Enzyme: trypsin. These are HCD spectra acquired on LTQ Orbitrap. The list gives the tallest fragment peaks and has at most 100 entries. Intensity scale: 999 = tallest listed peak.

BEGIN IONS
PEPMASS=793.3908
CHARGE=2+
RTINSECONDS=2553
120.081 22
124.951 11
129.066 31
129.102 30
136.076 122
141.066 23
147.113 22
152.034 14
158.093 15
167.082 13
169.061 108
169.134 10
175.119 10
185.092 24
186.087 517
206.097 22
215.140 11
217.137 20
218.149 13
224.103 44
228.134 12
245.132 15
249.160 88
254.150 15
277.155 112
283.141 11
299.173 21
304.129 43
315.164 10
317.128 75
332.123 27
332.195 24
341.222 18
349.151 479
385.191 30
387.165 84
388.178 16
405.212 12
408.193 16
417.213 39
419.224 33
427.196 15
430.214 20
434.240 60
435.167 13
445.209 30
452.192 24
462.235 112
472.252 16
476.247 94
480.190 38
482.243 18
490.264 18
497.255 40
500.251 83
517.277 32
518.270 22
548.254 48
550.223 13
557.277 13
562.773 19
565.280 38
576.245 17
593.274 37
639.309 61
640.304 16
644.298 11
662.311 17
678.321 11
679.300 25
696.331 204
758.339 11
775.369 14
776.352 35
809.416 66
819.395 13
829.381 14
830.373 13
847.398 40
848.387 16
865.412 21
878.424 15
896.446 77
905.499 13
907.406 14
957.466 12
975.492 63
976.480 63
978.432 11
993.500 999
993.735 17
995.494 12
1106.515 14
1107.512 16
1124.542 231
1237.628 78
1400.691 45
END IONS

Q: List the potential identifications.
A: GQYLMPSIGYGSNAK
How sure: high

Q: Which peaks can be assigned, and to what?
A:
ion	m/z
y1-H2O	129.10
Y immonium	136.08
y1	147.11
a2	158.09
int PS-H2O	167.08
b2-NH3	169.06
int PS	185.09
b2	186.09
int LM-CO	217.14
y2	218.15
int LM	245.13
int YL-CO	249.16
int YL	277.16
y3-NH3	315.16
b3-NH3	332.12
y3	332.20
b3	349.15
y8 2+	405.21
int YLM	408.19
y4	419.22
a4	434.24
b4-NH3	445.21
b4	462.24
y5	476.25
y10 2+	497.26
y11 2+	562.77
a5	565.28
b5-NH3	576.25
b5	593.27
y6	639.31
y7-H2O	678.32
y7-NH3	679.30
y7	696.33
y8	809.42
y9	896.45
y10-H2O	975.49
y10-NH3	976.48
y10	993.50
y11-NH3	1107.51
y11	1124.54
y12	1237.63
y13	1400.69

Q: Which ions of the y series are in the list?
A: y1, y2, y3, y4, y5, y6, y7, y8, y9, y10, y11, y12 and y13.

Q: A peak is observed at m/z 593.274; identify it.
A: m/z 593.274 is b5: the first 5 residues (GQYLM), charge 1+.

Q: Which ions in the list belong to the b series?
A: b2, b3, b4 and b5.